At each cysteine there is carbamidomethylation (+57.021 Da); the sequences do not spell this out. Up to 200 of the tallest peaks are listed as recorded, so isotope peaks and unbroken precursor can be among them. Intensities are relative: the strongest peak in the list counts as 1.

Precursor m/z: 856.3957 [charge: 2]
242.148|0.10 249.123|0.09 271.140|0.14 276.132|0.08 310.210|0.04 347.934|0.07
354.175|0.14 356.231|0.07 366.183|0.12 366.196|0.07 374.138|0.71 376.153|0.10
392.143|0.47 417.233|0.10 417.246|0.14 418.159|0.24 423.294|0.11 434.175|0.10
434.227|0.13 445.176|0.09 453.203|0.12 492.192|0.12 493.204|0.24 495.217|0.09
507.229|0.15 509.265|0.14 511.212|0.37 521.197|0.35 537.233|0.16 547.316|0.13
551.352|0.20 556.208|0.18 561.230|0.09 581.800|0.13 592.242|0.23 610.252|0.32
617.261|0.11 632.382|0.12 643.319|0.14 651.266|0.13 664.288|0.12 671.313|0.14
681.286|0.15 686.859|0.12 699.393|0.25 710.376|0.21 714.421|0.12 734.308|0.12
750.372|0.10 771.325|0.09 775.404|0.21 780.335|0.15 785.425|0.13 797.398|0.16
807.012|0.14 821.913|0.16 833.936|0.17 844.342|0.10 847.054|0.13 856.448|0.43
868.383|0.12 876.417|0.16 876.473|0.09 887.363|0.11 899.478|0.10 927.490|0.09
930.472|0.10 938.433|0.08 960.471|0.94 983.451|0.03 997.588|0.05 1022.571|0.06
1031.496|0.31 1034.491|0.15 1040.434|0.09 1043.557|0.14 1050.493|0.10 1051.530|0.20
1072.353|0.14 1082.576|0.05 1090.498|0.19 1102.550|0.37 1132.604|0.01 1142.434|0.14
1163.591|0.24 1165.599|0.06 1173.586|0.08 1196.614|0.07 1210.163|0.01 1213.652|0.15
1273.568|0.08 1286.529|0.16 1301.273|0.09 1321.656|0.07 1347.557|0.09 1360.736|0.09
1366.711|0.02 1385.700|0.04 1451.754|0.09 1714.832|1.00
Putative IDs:
#1 EFDFAAAYSYLDTAK	firm
Modified residues: none | Formula: C80H110N16O26 | Calculated mass: 1710.7777 Da | Precursor error: -0.5 ppm | Matched intensity: 30% | Backbone bonds with an ion: 9 of 14 | Order not shown by the fragments: E1-D3, D12-K15
Identified fragments: 249.123 a2, 374.138 b3-H2O, 392.143 b3, 434.227 y4, 521.197 b4-H2O, 547.316 y5, 592.242 b5-H2O, 610.252 b5, 681.286 b6, 710.376 y6, 734.308 b7-H2O, 797.398 y7, 960.471 y8, 1031.496 y9, 1102.550 y10, 1173.586 y11

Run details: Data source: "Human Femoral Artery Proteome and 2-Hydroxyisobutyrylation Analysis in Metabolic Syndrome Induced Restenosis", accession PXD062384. Organism(s): Homo sapiens. The enzyme used for digestion was trypsin. Run on timsTOF Pro. Fragments with a clear isotope pattern were recalculated as singly charged ions.